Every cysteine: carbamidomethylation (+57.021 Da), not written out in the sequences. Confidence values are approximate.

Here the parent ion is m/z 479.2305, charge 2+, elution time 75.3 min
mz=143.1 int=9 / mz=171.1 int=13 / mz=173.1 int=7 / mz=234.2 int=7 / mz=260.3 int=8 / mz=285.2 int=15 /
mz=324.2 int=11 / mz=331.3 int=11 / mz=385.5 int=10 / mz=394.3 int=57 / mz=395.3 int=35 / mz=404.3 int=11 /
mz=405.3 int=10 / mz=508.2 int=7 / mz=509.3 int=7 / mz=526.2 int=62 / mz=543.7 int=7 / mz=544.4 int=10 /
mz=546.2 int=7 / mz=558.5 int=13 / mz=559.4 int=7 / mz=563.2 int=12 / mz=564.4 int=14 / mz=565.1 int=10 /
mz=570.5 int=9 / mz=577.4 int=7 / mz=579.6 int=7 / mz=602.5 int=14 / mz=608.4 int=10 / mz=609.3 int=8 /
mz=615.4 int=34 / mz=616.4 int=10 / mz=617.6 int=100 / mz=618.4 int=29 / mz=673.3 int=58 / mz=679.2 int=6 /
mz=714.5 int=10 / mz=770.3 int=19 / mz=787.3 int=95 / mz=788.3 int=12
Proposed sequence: GLNFMTM[+15.9949]K
Confidence: confident
Also possible: none
Formula: C41H68N10O12S2
Precursor error: +0.5 ppm
Bonds covered: 4 of 7
Protein match: Beta-ketoacyl-[acyl-carrier-protein] synthase III (fabH, A0A150WE27)
Residues: 215-222
Species: Bdellovibrio bacteriovorus
Peaks accounted for:
ion	m/z
a2	143.1
b2	171.1
b3	285.2
y6 2+	394.3
y4-H2O	508.2
y4	526.2
b5-NH3	546.2
b5	563.2
y5	673.3
y6-NH3	770.3
y6	787.3
y6 iso1	788.3

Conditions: Conditions of this sample: organism: Bdellovibrio bacteriovorus; material: cells; extract: sucrose gradient top fraction (soluble cytosolic proteins); method: LTQ Orbitrap Velos, CID, 120 min stepped gradient. The sample was digested using trypsin. The data were collected using CID fragmentation. Fragment tolerance: 0.5 m/z.